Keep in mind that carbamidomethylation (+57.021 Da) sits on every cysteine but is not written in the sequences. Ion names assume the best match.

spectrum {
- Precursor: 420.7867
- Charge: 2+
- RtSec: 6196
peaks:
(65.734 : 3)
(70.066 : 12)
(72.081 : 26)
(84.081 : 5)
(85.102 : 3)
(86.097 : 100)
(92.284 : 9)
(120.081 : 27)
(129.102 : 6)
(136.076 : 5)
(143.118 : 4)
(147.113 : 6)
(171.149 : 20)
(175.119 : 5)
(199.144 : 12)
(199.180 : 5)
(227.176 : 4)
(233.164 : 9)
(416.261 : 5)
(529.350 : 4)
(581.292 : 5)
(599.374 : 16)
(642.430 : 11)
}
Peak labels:
y1 175.119
y4 416.261
y5 529.350
y6 642.430
b2 199.144
a2 171.149
int. II-28 199.180
int. II 227.176
Imm-V 72.081
Imm-L/I 86.097
Ranked matches:
#1 VVIILAGR, secure, 98%
Mods: none
Theoretical neutral mass: 839.5593 Da
Precursor mass error: -0.5 ppm
Bond coverage: 4 of 7
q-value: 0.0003

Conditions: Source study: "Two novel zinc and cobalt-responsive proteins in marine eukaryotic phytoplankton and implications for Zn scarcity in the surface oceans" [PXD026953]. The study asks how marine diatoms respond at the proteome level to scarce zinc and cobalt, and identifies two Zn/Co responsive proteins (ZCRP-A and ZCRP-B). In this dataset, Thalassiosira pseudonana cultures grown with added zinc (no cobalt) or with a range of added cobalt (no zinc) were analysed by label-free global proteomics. Experimental condition: organism: Thalassiosira pseudonana; strain: CCMP1335; material: whole cells; treatment: zinc added (no cobalt); time: log phase; medium: EDTA-buffered trace metal seawater medium. Digestion protease: trypsin. The mass spectrometer was Q Exactive.